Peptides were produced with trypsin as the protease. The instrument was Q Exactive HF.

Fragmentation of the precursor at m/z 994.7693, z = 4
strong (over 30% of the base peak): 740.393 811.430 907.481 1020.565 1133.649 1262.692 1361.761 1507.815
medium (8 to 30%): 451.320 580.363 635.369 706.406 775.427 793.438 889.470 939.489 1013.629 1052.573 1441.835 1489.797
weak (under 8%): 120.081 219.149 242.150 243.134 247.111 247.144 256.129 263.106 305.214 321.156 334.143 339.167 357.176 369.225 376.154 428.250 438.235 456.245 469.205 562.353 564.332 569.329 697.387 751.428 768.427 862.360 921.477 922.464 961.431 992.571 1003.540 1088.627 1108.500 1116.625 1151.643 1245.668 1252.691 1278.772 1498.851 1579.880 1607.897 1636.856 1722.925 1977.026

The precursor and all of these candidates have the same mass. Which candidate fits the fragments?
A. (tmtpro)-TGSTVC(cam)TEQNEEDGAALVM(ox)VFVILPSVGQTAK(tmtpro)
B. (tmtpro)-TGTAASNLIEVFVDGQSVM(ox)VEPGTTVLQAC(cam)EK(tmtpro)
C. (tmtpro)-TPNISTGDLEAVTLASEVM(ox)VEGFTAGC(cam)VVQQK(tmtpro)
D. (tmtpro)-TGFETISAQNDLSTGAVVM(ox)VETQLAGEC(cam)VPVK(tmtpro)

Answer: B

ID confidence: 99%
Peak identities: b8 at 1020.565, b9 at 1133.649, y11 at 1507.815, b10 at 1262.692, y4 at 811.430, y3 at 740.393, b7 at 907.481, b11 at 1361.761, b5 at 706.406, y6 at 1052.573, y5 at 939.489, y1 at 451.320, b7-H2O at 889.470, y2 at 580.363, b4 at 635.369, b6 at 793.438, b6-H2O at 775.427, y11-H2O at 1489.797, y5-NH3 at 922.464, b10-NH3 at 1245.668, immonium F at 120.081, b13 at 1607.897, y5-H2O at 921.477, y7 at 1151.643, internal-M(ox)VE at 376.154, internal-VM(ox) at 247.111, internal-IE at 243.134, y8 at 1252.691, a8 at 992.571, internal-PGTTV at 456.245, internal-PGTTVL at 569.329, y12 at 1636.856, internal-SVM(ox) at 334.143, b9-NH3 at 1116.625, b3 at 564.332, internal-PGT at 256.129, b8-NH3 at 1003.540, internal-PGTT at 357.176, b17-H2O at 1977.026, internal-SNLI at 428.250, internal-LQ at 242.150, b14 at 1722.925, internal-VF-CO at 219.149, cleaved tag at 305.214, internal-VF at 247.144, y2-H2O at 562.353